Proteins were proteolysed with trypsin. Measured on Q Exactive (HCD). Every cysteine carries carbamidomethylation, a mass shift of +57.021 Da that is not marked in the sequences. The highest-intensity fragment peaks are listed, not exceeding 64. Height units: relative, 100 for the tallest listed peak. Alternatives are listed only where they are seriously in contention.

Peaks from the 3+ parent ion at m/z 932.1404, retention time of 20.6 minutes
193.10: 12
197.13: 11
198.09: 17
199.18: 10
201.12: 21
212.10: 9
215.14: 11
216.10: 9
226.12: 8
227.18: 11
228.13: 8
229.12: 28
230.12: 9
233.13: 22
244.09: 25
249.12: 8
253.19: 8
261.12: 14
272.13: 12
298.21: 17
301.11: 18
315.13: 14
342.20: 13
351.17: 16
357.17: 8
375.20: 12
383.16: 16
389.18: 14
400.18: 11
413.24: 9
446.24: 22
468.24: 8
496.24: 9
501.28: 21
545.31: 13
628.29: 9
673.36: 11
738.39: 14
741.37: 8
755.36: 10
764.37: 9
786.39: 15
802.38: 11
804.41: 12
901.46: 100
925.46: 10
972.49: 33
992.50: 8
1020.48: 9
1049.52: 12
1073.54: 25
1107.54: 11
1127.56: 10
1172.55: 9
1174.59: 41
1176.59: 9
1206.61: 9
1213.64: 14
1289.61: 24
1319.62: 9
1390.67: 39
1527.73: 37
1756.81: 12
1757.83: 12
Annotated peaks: 375.20 [y3 +AER], 446.24 [y4 +A], 545.31 [y5 +V], 673.36 [y6 +Q], 804.41 [y7 +M], 901.46 [y8 +P], 972.49 [y9 +A], 1073.54 [y10 +T], 1174.59 [y11 +T], 1289.61 [y12 +D], 1390.67 [y13 +T], 1527.73 [y14 +H], 764.37 [y14++], 1049.52 [y19++], 1127.56 [y21++ +GV], 298.21 [b3 +ALI], 413.24 [b4 +D], 786.39 [y7-H2O], 755.36 [y14-H2O++], 197.13 [internal-LT-H2O], 199.18 [internal-LI-CO], 201.12 [internal-ID-CO], 212.10 [internal-TQ-H2O], 215.14 [internal-LT], 216.10 [internal-DQ-CO], 227.18 [internal-LI], 228.13 [internal-QV], 229.12 [internal-ID], 230.12 [internal-TQ], 244.09 [internal-DQ], 272.13 [internal-GVD], 301.11 [internal-DQG], 342.20 [internal-LID], 400.18 [internal-DQGV]
Ranking:
- ALIDQGVDILTQHTDTTAPMQVAAER: 99%
Elemental formula: C118H196N34O42S; Calculated mass: 2793.3967 Da; Mass error: +1.0 ppm; Bond coverage: 16 of 25; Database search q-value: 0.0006; Precursor neutral mass: 2793.399 Da